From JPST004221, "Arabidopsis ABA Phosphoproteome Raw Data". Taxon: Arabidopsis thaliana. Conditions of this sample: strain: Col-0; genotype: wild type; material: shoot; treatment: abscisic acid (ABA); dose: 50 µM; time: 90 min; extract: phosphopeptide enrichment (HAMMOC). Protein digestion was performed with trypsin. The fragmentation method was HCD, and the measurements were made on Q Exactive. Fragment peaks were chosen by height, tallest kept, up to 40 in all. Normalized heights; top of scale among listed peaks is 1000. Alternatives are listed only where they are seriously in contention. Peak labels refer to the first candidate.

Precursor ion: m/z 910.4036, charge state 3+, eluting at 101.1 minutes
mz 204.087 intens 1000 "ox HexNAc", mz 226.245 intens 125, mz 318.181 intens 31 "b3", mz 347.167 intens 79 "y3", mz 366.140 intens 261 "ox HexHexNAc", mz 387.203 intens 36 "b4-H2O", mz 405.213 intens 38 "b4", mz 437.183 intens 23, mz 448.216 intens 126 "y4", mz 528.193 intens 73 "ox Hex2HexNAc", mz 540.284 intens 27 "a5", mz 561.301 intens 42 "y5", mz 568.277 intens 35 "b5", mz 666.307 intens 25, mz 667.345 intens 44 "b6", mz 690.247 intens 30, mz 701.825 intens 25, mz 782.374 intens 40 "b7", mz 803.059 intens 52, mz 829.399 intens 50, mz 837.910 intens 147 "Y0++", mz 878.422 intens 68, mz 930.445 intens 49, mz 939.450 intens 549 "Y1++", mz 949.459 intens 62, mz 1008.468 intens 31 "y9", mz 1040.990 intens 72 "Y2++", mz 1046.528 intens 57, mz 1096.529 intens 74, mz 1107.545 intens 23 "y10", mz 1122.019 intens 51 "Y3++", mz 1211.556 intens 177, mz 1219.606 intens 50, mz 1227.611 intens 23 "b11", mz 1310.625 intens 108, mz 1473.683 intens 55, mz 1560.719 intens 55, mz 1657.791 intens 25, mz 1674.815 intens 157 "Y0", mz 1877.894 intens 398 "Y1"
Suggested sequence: FGLSYVDFAN[+1054.3700]ITGDR
Chance of being right: 90%
Next best: none
Monoisotopic mass: 2728.1750 Da | Precursor mass error: +5.1 ppm | Stretches of unproven order: F1-L3, F8-N10, G13-R15